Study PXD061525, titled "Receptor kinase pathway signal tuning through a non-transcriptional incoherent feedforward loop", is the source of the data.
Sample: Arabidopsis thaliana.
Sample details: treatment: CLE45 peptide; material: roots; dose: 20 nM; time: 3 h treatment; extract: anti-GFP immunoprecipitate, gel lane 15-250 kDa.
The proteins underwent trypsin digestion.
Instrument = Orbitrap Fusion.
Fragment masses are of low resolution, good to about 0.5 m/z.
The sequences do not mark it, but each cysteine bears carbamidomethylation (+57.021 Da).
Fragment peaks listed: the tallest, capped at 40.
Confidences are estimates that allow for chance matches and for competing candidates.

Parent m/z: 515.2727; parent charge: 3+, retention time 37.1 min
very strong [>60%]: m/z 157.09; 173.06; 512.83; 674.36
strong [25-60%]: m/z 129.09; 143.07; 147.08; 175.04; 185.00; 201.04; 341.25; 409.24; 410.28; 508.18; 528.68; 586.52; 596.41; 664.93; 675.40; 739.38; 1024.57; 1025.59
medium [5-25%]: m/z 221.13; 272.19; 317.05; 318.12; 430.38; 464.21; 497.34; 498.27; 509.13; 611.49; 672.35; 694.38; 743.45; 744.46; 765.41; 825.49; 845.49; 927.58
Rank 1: AISTFPENFKPHR (0.99)
Modified residues: none
Elemental formula: C71H106N20O19
Precursor mass error: +1.3 ppm
Cleavages seen: 7 of 12
Neutral mass: 1542.796 Da
Order not fixed by the main ion series: A1-I2, E7-K10, P11-H12
Fragment assignments: 157.09 a2 or y1-18, 175.04 y1, 185.00 b2, 272.19 b3, 409.24 y3, 464.21 y7(2+), 512.83 y8(2+), 586.52 y9(2+), 927.58 y7, 1024.57 y8, 1025.59 y8+i